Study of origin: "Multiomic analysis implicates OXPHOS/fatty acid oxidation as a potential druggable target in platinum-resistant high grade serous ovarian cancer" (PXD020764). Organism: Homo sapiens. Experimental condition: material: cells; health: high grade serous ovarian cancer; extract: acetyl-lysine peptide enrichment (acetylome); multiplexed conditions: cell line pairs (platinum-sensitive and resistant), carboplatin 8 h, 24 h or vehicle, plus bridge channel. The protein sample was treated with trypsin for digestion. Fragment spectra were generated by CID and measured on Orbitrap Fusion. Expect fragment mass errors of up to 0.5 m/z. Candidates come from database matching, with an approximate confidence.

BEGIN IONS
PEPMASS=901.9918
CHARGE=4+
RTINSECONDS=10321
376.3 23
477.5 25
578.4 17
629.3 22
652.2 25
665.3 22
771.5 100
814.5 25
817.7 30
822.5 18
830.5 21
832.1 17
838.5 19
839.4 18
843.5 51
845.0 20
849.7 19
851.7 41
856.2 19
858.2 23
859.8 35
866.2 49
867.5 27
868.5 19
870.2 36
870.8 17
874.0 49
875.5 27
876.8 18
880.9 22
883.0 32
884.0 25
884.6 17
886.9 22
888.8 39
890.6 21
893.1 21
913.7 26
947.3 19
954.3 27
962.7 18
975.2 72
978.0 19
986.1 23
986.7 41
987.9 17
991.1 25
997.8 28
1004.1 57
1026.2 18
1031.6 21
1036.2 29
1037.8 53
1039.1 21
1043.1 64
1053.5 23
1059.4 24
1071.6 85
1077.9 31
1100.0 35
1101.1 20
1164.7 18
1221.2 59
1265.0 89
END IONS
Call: [+229.1629]-GSAVYAIFLHWPEN[+0.9840]GVLNLESPITTSTTK[+229.1629]
Match confidence: 40%
Runners-up: none of these (confidence 60%)
Assigned peaks: b21^2 1265.0; b17^2 1043.1; b20^2 1221.2; b16^2 986.7; b18^2 1100.0; y8 or y27^3 1077.9; y13^2 817.7; y6 867.5; y2 477.5; y1 376.3; y4 665.3; y6 isotope 868.5; y9 1164.7; y3 578.4